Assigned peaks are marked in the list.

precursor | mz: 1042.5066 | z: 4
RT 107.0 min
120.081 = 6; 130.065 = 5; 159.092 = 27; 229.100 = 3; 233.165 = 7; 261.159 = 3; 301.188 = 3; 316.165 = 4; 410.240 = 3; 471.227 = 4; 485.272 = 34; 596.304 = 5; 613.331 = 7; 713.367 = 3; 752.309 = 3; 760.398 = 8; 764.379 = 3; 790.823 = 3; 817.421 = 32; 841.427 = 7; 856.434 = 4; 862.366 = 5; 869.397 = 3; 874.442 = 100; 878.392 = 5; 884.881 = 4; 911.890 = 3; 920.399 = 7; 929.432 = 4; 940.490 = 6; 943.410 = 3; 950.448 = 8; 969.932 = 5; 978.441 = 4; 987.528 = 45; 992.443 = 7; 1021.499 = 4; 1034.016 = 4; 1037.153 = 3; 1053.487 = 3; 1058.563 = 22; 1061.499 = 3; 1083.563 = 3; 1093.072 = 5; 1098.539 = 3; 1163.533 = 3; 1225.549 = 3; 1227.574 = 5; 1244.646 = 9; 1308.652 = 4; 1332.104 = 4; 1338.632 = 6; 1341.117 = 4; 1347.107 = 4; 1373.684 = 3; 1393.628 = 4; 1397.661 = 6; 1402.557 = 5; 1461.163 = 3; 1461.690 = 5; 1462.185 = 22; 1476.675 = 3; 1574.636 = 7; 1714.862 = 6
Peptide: no peptide assigned

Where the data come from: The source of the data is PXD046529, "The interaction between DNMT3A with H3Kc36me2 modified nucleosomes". The sample was sourced from Homo sapiens. Conditions of this sample: material: recombinant DNMT3A1 (1-427) in complex with H3Kc36me2 nucleosomes; treatment: EDC/sulfo-NHS cross-linking; extract: gel bands above DNMT3A1 1-427, tryptic digest. Digestion protease: trypsin. Note that the instrument was Orbitrap Fusion Lumos.